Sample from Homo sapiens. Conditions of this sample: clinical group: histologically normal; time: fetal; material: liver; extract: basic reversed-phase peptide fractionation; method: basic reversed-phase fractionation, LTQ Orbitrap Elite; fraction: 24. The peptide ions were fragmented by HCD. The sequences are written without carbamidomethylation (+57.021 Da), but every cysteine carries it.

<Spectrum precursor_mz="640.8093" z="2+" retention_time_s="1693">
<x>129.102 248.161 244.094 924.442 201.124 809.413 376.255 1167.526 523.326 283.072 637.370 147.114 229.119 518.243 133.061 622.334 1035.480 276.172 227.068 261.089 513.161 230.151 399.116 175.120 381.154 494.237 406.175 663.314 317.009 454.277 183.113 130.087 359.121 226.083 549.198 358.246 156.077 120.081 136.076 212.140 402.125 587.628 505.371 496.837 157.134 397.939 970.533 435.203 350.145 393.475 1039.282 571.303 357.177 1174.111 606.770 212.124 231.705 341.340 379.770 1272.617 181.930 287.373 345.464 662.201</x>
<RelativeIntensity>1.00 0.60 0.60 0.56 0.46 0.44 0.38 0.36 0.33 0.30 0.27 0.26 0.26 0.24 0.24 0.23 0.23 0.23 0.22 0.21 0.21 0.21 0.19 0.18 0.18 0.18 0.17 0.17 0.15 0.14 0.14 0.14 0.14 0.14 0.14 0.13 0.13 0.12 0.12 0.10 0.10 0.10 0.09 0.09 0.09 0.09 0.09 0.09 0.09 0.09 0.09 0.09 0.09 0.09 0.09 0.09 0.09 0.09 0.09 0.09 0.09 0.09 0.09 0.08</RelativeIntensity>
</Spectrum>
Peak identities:
F immonium: 120.081
y1-H2O: 129.102
y1-NH3: 130.087
y1: 147.114
a2: 201.124
b2: 229.119
y2-H2O: 230.151
internal DQ: 244.094
y2: 248.161
internal FK: 276.172
b3: 357.177
y3-H2O: 358.246
internal DQD: 359.121
y3: 376.255
internal DGDN: 402.125
y9-NH3(2+): 518.243
y4: 523.326
y5: 637.370
y7: 809.413
y8: 924.442
y9-NH3: 1035.480
y10: 1167.526
Leading candidate: IDQDGDNFKTK
Chance of being right: 0.99
Mods: none
Chemical formula: C54H85N15O21
Theoretical neutral mass: 1279.6044 Da
Explained intensity: 57%
Protein match: Retinol-binding protein 2 (RBP2, P50120)
Taxon: Homo sapiens
Residues whose order the peaks leave open: G5-D6